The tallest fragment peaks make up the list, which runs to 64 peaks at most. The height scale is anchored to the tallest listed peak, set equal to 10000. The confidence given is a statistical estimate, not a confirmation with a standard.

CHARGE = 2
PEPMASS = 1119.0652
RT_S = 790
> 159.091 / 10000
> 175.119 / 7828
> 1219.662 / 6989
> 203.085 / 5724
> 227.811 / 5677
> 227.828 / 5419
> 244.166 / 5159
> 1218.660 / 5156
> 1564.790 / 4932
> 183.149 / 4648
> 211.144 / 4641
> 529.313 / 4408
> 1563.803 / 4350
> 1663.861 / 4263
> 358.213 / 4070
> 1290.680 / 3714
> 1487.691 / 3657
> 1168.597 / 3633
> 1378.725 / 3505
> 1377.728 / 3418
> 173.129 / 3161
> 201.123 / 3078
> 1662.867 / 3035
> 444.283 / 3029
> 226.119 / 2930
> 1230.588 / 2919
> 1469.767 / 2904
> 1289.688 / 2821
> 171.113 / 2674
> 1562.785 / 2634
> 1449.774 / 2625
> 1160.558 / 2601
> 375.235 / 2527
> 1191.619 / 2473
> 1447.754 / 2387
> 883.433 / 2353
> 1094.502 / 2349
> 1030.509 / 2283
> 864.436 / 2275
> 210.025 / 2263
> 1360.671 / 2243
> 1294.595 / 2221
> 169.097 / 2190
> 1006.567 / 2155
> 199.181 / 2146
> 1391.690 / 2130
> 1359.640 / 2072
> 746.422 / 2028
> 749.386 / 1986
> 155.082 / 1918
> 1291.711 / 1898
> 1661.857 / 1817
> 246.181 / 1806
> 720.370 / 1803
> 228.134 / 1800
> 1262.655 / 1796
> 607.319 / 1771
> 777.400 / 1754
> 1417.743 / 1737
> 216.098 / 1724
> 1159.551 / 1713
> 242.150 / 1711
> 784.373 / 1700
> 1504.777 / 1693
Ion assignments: 199.181 is a2; 444.283 is y4; 864.436 is y8; 1191.619 is y11; 1262.655 is y12; 1391.690 is y13
Proposed sequence: LLGTDAFQEADIVGMTMPVTK, 90%
Mods: none
Formula: C98H161N23O32S2
Precursor mass error: +1.7 ppm
Bond coverage: 5 of 20
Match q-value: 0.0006
Observed mass: 2236.116 Da

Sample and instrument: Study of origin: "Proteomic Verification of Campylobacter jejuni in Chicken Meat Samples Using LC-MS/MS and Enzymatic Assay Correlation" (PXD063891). Recorded for this sample: material: bacterial colonies isolated from retail chicken meat; medium: selective agar, microaerobic, 37 °C; extract: whole-cell lysate, in-gel trypsin digest. The digesting enzyme was trypsin. The experiment used Orbitrap Exploris 240 as its mass spectrometer.